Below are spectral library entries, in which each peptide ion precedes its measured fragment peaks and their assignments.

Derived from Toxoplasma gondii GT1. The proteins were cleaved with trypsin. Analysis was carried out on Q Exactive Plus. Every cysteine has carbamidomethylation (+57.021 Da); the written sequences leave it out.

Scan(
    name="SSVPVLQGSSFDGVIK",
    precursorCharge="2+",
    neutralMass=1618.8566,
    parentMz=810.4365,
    x=np.array([1346.728,1330.679,1250.675,1249.687,1150.609,1133.607,1087.545,1078.496,1037.523,1022.495,1020.497,1019.517,988.465,987.454,931.455,909.466,900.422,891.439,852.451,765.414,735.350,723.401,678.380,673.867,665.354,650.273,640.368,575.811,574.293,565.329,545.283,531.315,452.247,438.271,416.286,373.209,371.192,353.182,327.239,310.212,296.194,260.196,256.128,244.164,244.107,242.149,229.117,227.102,217.081,211.107,197.128,187.109,185.165,175.119,175.071,169.133,159.091,147.112,147.076,131.116,130.085,130.064,129.102,120.080]),
    rel_int=np.array([407,32,42,105,683,29,42,26,386,30,347,43,69,29,85,763,119,81,125,104,26,26,76,637,30,27,41,35,25,33,84,88,30,205,295,31,89,80,38,303,27,155,317,83,87,104,25,33,36,25,999,24,34,34,105,933,97,159,29,31,97,38,126,28]),
    label=["y13+","","","y12+","y11+","","","","y10+","","y10-NH3+","y10-H2O+","","","","y9+","","","y8+","y7+","","y14++","y6+","y13++","y13-NH3++","","","y11++","","b6-H2O+","","y5+","b5-H2O+","int PVLQ","y4+","","b4+","b4-H2O+","","int PVL","int VPV","y2+","b3-H2O+","","","int LQ","","","","","int VP","int SV","","","b2+","int VP-CO","","y1+","a2+","","y1-NH3+","","y1-H2O+","immonium F"]
)
Est. probability: 0.99

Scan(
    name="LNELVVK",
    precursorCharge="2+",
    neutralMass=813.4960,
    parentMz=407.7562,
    x=np.array([701.418,684.391,613.368,587.377,538.296,498.340,458.331,456.245,439.223,425.238,385.256,369.227,357.177,345.249,342.201,340.151,329.182,316.115,260.197,249.159,246.181,244.093,243.135,233.165,228.134,215.139,213.160,211.107,201.123,201.087,200.140,183.113,175.119,173.129,173.092,171.150,155.082,147.113,143.118,141.102,136.076,133.043,130.086,129.102,129.066,120.081,110.072,102.055,101.071,88.040,87.056,86.097,84.081,84.045,74.061,72.081,70.066]),
    rel_int=np.array([107,37,28,71,33,25,46,52,43,28,35,20,105,57,32,26,15,18,17,33,109,49,23,14,47,21,17,44,28,19,22,73,65,14,66,16,25,183,16,21,82,18,80,128,22,48,114,67,32,32,20,999,147,133,22,196,104]),
    label=["y6+","y6-NH3+","","y5+","","","y4+","int NELV","","","","","b3+","y3+","int ELV","b3-NH3+","a3+","","","","y2+","int NE","int EL","","b2+","int EL-CO","int LV","b2-NH3+","","","a2+","","","","","","","y1+","","","","","y1-NH3+","y1-H2O+","","","","immonium E","","","immonium N","immonium L/I","immonium K-NH3","immonium E-H2O","","immonium V",""]
)
Est. probability: 0.99

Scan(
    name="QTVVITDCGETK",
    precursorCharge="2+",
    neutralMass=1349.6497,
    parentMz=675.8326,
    x=np.array([1300.791,1122.532,1121.547,1064.525,1022.474,1000.478,923.407,906.455,810.328,733.374,709.276,666.824,657.811,594.252,583.293,578.286,563.176,523.318,459.050,443.204,434.224,428.248,411.225,410.238,383.228,349.183,329.180,312.155,311.170,294.143,293.159,289.205,288.201,270.145,266.148,248.160,230.113,225.097,213.086,212.102,202.117,201.122,194.092,185.164,185.091,184.108,175.118,173.128,171.149,171.077,159.075,147.112,140.070,136.076,130.086,129.102,110.071,101.071,97.298]),
    rel_int=np.array([61,165,377,80,582,56,999,83,978,73,332,564,187,489,190,71,61,98,47,60,164,84,406,247,232,55,248,230,475,320,221,181,180,68,94,207,456,90,183,615,76,71,73,82,201,233,178,358,49,51,60,198,84,75,67,231,62,54,83]),
    label=["","","y10+","","y9+","","y8+","","y7+","","y6+","prec-H2O++","","y5+","","","","b5-H2O+","","","y4+","b4+","b4-NH3+","b4-H2O+","","","b3+","b3-NH3+","b3-H2O+","","","","","","","y2+","b2+","","b2-NH3+","b2-H2O+","a2+","int TV","","","","","","int TV-CO","","","","y1+","","","y1-NH3+","y1-H2O+","","a1+",""]
)
Est. probability: 0.99